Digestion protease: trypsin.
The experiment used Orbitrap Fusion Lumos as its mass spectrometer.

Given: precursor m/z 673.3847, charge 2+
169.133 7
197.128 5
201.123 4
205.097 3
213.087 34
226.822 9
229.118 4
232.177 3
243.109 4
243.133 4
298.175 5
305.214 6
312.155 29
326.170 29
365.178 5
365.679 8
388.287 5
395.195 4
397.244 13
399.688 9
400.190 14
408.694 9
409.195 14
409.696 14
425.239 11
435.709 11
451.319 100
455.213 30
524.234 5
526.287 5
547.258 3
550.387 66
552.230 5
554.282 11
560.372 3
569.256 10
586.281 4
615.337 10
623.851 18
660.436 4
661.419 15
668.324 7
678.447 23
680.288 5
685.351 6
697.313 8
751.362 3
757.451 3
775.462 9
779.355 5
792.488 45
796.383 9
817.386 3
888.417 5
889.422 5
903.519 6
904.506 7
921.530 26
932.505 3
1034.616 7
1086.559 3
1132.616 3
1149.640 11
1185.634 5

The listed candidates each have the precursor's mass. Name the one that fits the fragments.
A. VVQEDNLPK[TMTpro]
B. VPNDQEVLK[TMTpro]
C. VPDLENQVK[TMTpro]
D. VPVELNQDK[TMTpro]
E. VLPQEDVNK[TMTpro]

Choice C (VPDLENQVK[TMTpro]). Tally of matched b and y ions: 2 for A, 4 for B, 14 for C, 6 for D and 2 for E.

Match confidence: firm
Annotation: y1 = 451.319 | y2 = 550.387 | y3 = 678.447 | y4 = 792.488 | y5 = 921.530 | y6 = 1034.616 | y7 = 1149.640 | y8^2 = 623.851 | b2 = 197.128 | b3 = 312.155 | b4 = 425.239 | b5 = 554.282 | b6 = 668.324 | b7 = 796.383 | y3-H2O = 660.436 | y3-NH3 = 661.419 | y4-NH3 = 775.462 | y5-H2O = 903.519 | y5-NH3 = 904.506 | y7-NH3 = 1132.616 | y8-NH3^2 = 615.337 | b7-NH3 = 779.355 | a2 = 169.133 | a4 = 397.244 | a5 = 526.287 | internal DL-CO = 201.123 | internal PD = 213.087 | internal DL = 229.118 | internal NQ = 243.109 | internal LE = 243.133 | internal PDL = 326.170 | internal PDLE = 455.213 | internal PDLEN = 569.256 | internal PDLENQ = 697.313 | whole tag = 305.214